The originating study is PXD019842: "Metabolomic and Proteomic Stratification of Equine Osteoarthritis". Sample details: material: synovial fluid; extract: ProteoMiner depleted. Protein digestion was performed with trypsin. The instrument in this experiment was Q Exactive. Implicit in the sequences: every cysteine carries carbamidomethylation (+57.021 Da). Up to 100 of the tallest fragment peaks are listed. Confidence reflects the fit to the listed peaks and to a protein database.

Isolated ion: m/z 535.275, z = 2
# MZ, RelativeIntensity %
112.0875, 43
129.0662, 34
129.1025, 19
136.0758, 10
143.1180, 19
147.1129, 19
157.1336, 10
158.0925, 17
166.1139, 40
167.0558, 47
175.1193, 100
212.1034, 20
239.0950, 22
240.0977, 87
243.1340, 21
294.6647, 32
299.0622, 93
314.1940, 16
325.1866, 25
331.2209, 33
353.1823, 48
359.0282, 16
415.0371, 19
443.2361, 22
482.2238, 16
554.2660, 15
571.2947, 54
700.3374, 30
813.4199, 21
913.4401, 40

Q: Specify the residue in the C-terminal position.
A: Arginine, R.

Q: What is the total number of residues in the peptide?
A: The peptide has 8 residues.

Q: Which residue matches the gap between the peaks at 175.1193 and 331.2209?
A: A gap of 156.1016 fits arginine (R), residue mass 156.1011.

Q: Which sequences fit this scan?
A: [Gln->pyro-Glu]-QQLEQERR - 99%

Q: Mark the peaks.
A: 175.1193 is y1+; 240.0977 is b2+; 571.2947 is y4-NH3+; 353.1823 is b3+; 112.0875 is Imm-R-NH3; 331.2209 is y2+; 294.6647 is y4++; 700.3374 is y5-NH3+; 325.1866 is a3+; 443.2361 is y3-NH3+; 243.1340 is internal LE; 813.4199 is y6-NH3+; 212.1034 is a2+; 158.0925 is y1-NH3+; 482.2238 is b4+; 314.1940 is y2-NH3+

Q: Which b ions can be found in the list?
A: b2, b3 and b4.

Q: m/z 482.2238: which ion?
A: m/z: 482.2238 | Ion: b4+ | Description: the first 4 residues (QQLE), charge 1+

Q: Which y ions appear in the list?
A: y1, y2 and y4.